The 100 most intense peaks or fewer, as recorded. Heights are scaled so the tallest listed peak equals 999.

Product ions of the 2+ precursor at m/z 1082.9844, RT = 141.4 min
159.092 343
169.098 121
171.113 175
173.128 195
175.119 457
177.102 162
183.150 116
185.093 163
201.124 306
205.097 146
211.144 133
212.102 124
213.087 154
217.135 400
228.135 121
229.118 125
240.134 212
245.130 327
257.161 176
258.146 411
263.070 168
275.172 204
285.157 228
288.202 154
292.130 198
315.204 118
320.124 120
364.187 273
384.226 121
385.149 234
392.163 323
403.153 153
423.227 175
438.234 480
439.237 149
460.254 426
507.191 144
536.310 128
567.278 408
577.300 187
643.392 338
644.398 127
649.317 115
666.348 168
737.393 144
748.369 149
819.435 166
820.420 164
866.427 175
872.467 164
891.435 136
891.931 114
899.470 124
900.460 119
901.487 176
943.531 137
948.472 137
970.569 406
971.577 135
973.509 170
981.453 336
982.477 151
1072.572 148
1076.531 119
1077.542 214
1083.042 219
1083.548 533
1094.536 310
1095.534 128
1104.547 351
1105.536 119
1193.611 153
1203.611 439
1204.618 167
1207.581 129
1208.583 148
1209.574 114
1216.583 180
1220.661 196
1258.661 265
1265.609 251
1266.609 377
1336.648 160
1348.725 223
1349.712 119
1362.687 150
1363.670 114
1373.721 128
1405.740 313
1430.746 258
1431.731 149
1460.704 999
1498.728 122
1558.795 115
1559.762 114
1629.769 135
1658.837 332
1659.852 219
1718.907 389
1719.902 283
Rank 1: GFDPFM(ox)NM(ox)VIDEAVEYQK
Assignment confidence: 99%
Chemical formula: C96H141N21O32S2 | Monoisotopic mass: 2163.9493 Da | Precursor mass error: +2.3 ppm | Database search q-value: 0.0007 | Protein match: Probable small nuclear ribonucleoprotein G (snr-7, Q9N4G9) | Residues: 33-50 | Measured neutral mass: 2163.954 Da | Order taken from the database: G1-F2, P4-M8, E12-A13, Q17-K18
Fragment assignments:
- a2, 177.102
- b2, 205.097
- y2-H2O, 257.161
- y2-NH3, 258.146
- y2, 275.172
- a3, 292.130
- b3, 320.124
- y3, 438.234
- y3 isotope, 439.237
- y4, 567.278
- y5-NH3, 649.317
- y5, 666.348
- y7, 866.427
- y8, 981.453
- y9-H2O, 1076.531
- y9, 1094.536
- y9 isotope, 1095.534
- y10, 1193.611

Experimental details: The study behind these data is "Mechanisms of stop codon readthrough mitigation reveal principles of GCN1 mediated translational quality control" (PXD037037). Species listed for the study: Caenorhabditis elegans and Homo sapiens. Proteolysis was carried out with trypsin. Instrument: Q Exactive HF, HCD.